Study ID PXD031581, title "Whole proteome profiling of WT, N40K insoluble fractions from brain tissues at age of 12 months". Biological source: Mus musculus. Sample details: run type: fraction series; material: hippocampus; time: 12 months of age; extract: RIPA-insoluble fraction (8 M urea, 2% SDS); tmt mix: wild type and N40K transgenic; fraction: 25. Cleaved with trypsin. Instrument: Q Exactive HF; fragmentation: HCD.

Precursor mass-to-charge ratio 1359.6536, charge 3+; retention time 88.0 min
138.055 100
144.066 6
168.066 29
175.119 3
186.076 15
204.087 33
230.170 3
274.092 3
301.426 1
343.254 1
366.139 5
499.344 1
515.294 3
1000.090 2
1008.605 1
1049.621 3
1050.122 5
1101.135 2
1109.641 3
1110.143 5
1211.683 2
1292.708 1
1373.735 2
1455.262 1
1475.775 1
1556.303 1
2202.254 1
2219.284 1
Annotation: no assignments
Proposed peptide: unknown
Neutral mass: 4075.939 Da